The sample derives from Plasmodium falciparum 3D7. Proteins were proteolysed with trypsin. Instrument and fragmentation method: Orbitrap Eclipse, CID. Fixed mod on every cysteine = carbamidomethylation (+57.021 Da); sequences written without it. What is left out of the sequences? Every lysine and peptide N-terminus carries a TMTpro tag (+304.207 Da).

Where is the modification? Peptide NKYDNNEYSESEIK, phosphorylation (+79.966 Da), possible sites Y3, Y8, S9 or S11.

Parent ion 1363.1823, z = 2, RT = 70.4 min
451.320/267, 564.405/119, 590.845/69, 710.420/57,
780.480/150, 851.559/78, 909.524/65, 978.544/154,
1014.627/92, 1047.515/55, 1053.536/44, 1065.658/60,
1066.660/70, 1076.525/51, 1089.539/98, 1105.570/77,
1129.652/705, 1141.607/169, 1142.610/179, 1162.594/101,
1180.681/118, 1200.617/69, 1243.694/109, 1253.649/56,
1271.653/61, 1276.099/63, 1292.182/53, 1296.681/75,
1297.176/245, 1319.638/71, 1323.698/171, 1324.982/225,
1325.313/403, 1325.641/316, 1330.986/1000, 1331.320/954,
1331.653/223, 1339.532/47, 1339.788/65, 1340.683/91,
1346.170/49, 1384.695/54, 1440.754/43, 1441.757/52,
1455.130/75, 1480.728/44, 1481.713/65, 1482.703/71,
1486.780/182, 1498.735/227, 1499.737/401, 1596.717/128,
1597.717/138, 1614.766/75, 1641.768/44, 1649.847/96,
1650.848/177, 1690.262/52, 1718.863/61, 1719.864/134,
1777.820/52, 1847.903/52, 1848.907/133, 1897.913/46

site: S9 | peptide: NKYDNNEYS(+79.97)ESEIK. The site that agrees with y6 at 1076.525 and b8 at 1649.847 is S9 and not Y8. The evidence from y4 at 780.480 and y5 at 909.524 fits S9 and not S11. b4 at 1129.652, b7 at 1486.780 and y10 at 1596.717 can be matched with the modification on S9, but not with it on Y3.

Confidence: confident, 98%
Marked peaks:
m/z 451.320: y1
m/z 564.405: y2
m/z 780.480: y4
m/z 851.559: b2
m/z 909.524: y5
m/z 978.544: y6-H3PO4
m/z 1014.627: b3
m/z 1076.525: y6
m/z 1129.652: b4
m/z 1141.607: y7-H3PO4
m/z 1142.610: y7-H3PO4 isotope
m/z 1243.694: b5
m/z 1384.695: y9-H3PO4
m/z 1486.780: b7
m/z 1498.735: y10-H3PO4
m/z 1499.737: y10-H3PO4 isotope
m/z 1596.717: y10
m/z 1597.717: y10 isotope
m/z 1649.847: b8
m/z 1650.848: b8 isotope
m/z 1718.863: b9-H3PO4
m/z 1847.903: b10-H3PO4